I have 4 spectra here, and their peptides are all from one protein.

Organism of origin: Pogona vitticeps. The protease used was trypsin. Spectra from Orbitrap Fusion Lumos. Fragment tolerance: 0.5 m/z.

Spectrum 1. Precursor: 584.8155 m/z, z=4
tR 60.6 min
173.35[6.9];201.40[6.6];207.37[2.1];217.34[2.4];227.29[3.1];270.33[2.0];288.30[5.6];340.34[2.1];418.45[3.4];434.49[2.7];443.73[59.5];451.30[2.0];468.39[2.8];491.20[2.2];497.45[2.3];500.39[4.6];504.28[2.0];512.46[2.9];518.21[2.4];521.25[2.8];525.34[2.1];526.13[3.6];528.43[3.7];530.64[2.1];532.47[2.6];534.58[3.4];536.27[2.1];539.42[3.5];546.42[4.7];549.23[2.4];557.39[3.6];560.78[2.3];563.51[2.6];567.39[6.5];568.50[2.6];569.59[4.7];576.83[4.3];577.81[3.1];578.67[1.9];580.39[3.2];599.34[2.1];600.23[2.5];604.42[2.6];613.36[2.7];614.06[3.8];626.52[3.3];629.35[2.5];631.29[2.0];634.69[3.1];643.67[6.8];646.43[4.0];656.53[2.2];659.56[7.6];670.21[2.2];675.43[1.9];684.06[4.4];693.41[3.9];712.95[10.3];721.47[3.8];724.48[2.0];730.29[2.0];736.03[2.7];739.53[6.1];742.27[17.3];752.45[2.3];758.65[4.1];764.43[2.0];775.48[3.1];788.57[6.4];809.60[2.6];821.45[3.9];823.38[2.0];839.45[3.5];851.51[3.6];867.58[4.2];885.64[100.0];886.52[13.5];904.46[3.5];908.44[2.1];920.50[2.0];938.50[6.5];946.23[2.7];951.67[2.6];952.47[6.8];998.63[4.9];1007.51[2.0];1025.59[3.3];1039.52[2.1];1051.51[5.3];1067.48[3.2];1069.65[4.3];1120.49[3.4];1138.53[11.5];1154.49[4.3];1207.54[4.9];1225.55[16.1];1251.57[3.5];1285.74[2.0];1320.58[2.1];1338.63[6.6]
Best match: ISSFEEKMVSEAIPELKASIK
P(correct): 99%
Not ruled out: none
Fragment annotation: 546.42 (y5), 659.56 (y6), 788.57 (y7), 885.64 (y8), 443.73 (y8++), 998.63 (y9), 1069.65 (y10), 1285.74 (y12), 712.95 (y19+++), 288.30 (b3), 693.41 (b6), 821.45 (b7), 952.47 (b8), 1051.51 (b9), 1138.53 (b10), 1338.63 (b12), 839.45 (b15++), 528.43 (y5-H2O), 867.58 (y8-H2O), 886.52 (y8 iso1)

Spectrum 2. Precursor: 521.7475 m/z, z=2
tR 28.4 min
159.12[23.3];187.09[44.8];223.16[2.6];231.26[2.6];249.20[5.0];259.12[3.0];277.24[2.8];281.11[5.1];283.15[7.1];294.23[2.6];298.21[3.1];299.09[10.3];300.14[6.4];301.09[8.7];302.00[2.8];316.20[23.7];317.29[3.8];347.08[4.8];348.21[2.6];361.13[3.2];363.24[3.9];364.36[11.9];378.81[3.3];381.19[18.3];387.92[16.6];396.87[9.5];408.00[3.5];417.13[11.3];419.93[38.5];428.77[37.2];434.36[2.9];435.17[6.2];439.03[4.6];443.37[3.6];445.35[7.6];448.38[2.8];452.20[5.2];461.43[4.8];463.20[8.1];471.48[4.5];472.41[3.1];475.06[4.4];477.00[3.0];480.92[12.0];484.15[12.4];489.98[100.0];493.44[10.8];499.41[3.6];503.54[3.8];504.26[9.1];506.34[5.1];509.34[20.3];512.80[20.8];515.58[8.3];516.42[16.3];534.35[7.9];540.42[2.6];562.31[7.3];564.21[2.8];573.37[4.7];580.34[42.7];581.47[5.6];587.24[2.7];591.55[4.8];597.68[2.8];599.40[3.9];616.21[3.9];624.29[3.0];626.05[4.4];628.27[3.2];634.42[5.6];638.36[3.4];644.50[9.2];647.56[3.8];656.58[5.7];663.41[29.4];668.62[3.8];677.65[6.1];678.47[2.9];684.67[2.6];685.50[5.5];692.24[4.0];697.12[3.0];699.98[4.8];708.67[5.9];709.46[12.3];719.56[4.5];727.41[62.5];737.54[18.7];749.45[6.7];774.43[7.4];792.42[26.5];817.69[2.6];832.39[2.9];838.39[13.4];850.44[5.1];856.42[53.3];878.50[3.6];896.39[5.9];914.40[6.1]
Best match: GEEFAKSM(+15.99)K
P(correct): 99%
Not ruled out: none
Fragment annotation: 294.23 (y2), 381.19 (y3), 509.34 (y4), 580.34 (y5), 727.41 (y6), 364.36 (y6++), 856.42 (y7), 428.77 (y7++), 493.44 (y8++), 187.09 (b2), 316.20 (b3), 463.20 (b4), 749.45 (b7), 896.39 (b8), 562.31 (y5-H2O), 709.46 (y6-H2O), 838.39 (y7-H2O), 419.93 (y7-H2O++), 298.21 (b3-H2O), 299.09 (b3-NH3), 159.12 (a2), 512.80 (prec-H2O++), 581.47 (y5 iso1)

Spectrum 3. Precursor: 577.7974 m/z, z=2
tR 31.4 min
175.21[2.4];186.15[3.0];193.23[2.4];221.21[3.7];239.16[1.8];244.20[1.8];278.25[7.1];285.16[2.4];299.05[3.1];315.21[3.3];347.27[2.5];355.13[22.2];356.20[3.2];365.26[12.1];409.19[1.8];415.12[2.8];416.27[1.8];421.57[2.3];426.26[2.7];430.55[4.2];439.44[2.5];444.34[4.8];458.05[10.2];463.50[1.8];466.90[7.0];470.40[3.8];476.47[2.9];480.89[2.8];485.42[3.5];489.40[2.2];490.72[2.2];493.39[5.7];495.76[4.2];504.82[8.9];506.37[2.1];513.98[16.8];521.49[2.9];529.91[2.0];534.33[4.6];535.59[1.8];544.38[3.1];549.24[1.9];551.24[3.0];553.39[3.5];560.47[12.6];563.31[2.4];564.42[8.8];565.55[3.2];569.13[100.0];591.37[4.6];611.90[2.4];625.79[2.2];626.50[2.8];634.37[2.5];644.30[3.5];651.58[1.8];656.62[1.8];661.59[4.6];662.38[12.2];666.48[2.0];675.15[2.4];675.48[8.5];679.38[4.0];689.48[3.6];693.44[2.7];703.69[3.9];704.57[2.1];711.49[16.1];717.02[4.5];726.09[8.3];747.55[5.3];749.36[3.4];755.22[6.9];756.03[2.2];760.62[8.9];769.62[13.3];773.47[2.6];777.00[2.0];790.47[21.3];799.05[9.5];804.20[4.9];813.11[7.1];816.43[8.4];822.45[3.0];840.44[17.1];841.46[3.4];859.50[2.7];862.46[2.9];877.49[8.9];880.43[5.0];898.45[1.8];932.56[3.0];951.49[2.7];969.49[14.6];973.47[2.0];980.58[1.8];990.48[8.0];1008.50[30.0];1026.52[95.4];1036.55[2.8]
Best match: KGEEFAKSMK
P(correct): 99%
Not ruled out: none
Fragment annotation: 278.25 (y2), 365.26 (y3), 493.39 (y4), 564.42 (y5), 711.49 (y6), 840.44 (y7), 969.49 (y8), 1026.52 (y9), 513.98 (y9++), 186.15 (b2), 315.21 (b3), 444.34 (b4), 591.37 (b5), 662.38 (b6), 790.47 (b7), 877.49 (b8), 1008.50 (b9), 693.44 (y6-H2O), 822.45 (y7-H2O), 951.49 (y8-H2O), 426.26 (b4-H2O), 644.30 (b6-H2O), 773.47 (b7-NH3), 859.50 (b8-H2O), 990.48 (b9-H2O), 563.31 (a5), 634.37 (a6), 504.82 (b9++ or y9-H2O++), 569.13 (prec-H2O++), 565.55 (y5 iso1), 841.46 (y7 iso1)

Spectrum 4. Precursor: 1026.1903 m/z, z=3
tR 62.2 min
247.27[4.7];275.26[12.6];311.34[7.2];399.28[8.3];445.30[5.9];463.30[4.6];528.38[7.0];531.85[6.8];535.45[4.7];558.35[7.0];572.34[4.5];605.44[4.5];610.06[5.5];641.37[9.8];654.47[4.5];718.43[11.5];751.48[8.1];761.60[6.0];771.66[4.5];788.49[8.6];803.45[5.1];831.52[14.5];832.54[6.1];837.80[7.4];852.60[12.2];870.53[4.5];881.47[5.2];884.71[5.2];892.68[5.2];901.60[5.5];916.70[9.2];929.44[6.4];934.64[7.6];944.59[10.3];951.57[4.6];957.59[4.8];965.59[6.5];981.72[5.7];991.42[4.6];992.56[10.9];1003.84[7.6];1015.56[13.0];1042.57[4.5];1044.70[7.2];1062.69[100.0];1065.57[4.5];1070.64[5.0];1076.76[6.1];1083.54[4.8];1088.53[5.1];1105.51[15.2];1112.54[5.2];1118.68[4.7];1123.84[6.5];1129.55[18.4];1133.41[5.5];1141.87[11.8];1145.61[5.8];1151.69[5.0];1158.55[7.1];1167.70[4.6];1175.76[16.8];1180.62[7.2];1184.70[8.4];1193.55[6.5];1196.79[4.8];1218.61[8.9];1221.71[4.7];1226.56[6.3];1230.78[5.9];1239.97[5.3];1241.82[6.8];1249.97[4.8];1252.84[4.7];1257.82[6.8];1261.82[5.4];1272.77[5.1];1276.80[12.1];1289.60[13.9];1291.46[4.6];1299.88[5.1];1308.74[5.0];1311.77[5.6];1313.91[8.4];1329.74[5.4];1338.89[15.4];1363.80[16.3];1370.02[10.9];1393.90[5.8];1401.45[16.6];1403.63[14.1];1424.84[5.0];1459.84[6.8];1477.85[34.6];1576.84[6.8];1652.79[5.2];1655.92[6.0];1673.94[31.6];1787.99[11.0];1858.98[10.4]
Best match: NC(+57.02)PEAM(+15.99)IC(+57.02)IIANPVNSTIPITSEIFKK
P(correct): 99%
Not ruled out: none
Fragment annotation: 275.26 (y2), 535.45 (y4), 751.48 (y6), 852.60 (y7), 965.59 (y8), 1062.69 (y9), 531.85 (y9++), 1175.76 (y10), 1276.80 (y11), 1363.80 (y12), 1477.85 (y13), 1673.94 (y15), 1787.99 (y16), 1858.98 (y17), 572.34 (b5), 992.56 (b8), 1105.51 (b9), 1218.61 (b10), 1289.60 (b11), 1403.63 (b12), 951.57 (b17++), 1044.70 (y9-H2O), 1459.84 (y13-H2O), 1088.53 (b9-NH3)

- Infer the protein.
  Malate dehydrogenase (MDH2, A0ABM5EMH6).

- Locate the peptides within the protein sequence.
  NCPEAMICIIANPVNSTIPITSEIFKK (131-157), ISSFEEKMVSEAIPELKASIK (308-328), KGEEFAKSMK (329-338), GEEFAKSMK (330-338).

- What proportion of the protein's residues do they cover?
  The peptides cover 58 of the 338 residues, i.e. 17%.